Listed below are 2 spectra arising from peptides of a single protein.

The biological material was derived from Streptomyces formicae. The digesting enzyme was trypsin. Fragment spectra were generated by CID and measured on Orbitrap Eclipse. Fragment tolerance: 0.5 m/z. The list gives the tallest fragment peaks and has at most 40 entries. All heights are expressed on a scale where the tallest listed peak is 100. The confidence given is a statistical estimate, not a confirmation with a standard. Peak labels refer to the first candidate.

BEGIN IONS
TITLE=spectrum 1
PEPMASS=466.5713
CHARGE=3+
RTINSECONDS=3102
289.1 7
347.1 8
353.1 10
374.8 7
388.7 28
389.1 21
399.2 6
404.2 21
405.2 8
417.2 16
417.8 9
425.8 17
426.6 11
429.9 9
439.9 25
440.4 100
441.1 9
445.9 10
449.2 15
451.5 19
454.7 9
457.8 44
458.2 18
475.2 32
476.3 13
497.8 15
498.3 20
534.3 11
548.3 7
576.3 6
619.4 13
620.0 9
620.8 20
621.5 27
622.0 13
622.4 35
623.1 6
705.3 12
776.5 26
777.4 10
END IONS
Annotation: 289.1 y3 +GGR, 404.2 y4 +D, 475.2 y5 +A, 622.4 y6 +F, 347.1 y7++ +A, 576.3 b3 +(tmtpro)-EAA, 705.3 b4 +E, 776.5 b5 +A, 388.7 b5++, 497.8 b7++ +FA, 458.2 y5-NH3, 548.3 a3, 476.3 y5 isotope, 777.4 b5 isotope
Shortlist: {"(tmtpro)-EAAEAFADGGR": "high, 99%"}

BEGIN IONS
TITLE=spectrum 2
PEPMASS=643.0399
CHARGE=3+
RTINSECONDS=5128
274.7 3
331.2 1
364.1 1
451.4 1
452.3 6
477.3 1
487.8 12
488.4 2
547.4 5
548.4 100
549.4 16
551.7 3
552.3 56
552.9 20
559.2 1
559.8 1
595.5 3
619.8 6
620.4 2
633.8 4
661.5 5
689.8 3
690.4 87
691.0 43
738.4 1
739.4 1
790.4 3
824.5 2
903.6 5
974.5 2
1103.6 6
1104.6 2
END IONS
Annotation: 451.4 y1 +K(tmtpro), 548.4 y2 +P, 274.7 y2++, 661.5 y3 +L, 824.5 y4 +Y, 790.4 b5, 903.6 b6 +L, 452.3 b6++, 974.5 b7 +A, 487.8 b7++, 1103.6 b8 +E, 552.3 b8++, 633.8 b9++ +Y, 690.4 b10++ +L, 549.4 y2 isotope, 1104.6 b8 isotope
Shortlist: {"(tmtpro)-AEGEVLAEYLPK(tmtpro)": "high, 99%"}

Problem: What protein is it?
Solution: Transamidase GatB domain protein (KY5_4329, A0A291QCX2).

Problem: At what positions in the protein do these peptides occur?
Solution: EAAEAFADGGR (65-75), AEGEVLAEYLPK (84-95).

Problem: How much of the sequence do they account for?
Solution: The covered part amounts to 23 of 154 residues (15%).